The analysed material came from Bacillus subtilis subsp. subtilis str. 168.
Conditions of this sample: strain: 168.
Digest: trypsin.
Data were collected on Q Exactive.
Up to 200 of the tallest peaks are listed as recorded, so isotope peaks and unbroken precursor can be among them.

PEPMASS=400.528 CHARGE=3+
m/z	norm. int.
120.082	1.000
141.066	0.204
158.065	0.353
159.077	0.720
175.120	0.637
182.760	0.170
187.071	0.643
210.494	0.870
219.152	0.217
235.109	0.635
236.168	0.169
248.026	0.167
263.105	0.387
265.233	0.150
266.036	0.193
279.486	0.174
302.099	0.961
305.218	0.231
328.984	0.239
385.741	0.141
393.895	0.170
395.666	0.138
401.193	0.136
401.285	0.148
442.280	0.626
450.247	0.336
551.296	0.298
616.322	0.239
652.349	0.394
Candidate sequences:
#1 DADFVTTQFR [secure, 99%]
Calculated mass: 1198.5619 Da
Matched intensity: 56%
Backbone bonds with an ion: 6 of 9
Species: Bacillus subtilis
Annotation: 120.082 [imm(F)] | 159.077 [a2] | 175.120 [y1] | 187.071 [b2] | 235.109 [int DF-CO] | 263.105 [int DF] | 302.099 [b3] | 450.247 [y3] | 551.296 [y4] | 652.349 [y5]